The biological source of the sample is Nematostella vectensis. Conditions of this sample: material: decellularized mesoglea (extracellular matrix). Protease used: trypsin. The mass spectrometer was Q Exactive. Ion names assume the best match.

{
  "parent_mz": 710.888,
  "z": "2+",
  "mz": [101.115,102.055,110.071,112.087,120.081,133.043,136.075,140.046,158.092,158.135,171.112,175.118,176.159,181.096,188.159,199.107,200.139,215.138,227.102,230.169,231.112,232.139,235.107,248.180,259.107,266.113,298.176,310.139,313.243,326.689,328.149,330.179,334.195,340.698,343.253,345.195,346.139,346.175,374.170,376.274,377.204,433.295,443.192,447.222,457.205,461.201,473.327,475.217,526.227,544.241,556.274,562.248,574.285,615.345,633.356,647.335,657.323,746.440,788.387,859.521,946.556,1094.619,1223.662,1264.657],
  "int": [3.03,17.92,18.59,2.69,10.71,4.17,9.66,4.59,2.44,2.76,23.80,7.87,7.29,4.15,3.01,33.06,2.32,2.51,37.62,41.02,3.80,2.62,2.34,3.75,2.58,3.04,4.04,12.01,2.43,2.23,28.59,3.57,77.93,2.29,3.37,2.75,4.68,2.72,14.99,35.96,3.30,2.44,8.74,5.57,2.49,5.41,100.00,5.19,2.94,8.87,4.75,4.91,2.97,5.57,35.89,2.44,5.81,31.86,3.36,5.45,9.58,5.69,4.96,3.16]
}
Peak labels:
y1	376.27
y2	473.33
y3	633.36
y4	746.44
y5	859.52
y6	946.56
b2	199.11
b3	328.15
b4	475.22
b5	562.25
y3-H2O	615.35
b2-H2O	181.10
b3-H2O	310.14
b4-H2O	457.21
b5-H2O	544.24
b6-H2O	657.32
a2	171.11
a4	447.22
internal PE	227.10
internal FS	235.11
internal PEF	374.17
internal PEFS	461.20
internal PEFSI	574.29
immonium E	102.06
immonium F	120.08
immonium C(cam)	133.04
whole tag	230.17
Candidate: TPEFSIIC[Carbamidomethyl]PK[TMT6plex]
P(correct): 99%
Matched intensity: 68%; Bonds covered: 8 of 9; Protein match: Uncharacterized protein (NEMVEDRAFT_v1g212, A7SBZ1); Position in protein: 341-350; Protein's organism: Nematostella vectensis; Order taken from the database: T1-P2